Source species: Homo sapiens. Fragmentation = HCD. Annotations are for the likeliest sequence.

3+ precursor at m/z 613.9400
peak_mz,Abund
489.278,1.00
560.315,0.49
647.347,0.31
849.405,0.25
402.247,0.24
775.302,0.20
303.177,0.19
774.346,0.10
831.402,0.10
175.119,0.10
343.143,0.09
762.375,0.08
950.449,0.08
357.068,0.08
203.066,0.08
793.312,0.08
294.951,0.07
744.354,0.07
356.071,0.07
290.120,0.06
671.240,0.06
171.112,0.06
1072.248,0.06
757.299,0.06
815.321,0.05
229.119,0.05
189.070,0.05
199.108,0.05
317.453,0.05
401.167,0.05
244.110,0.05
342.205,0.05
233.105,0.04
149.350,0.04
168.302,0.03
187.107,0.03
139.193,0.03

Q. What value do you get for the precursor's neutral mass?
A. 1838.798 Da, i.e. (m/z − 1.00728) × 3.

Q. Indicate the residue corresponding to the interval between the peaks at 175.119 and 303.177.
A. Spacing 128.058 -> glutamine (Q), residue mass 128.059.

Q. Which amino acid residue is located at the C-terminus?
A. Arginine, written R.

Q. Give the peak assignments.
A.
171.112,PT-CO internal
175.119,y1
187.107,SV internal
189.070,b2
199.108,PT internal
203.066,SD internal
290.120,b3
303.177,y2
343.143,b4-H2O
401.167,PTSD internal
402.247,y3
489.278,y4
560.315,y5
647.347,y6
762.375,y7
775.302,b9-H2O
793.312,b9
831.402,y8-H2O
849.405,y8
950.449,y9

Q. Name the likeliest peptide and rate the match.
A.
#1 MGTASGSNSPTSDSASVQR, probability 0.99

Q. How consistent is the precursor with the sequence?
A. The calculated m/z comes out at 613.9428, for an error of -4.5 ppm.

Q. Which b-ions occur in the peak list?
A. b2, b3 and b9.

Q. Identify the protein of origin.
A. AN1-type zinc finger protein 5 (ZFAND5, O76080), residues 50 to 68.

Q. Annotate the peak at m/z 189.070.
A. m/z 189.070 is labelled b2, which refers to the first 2 residues (MG), charge 1+.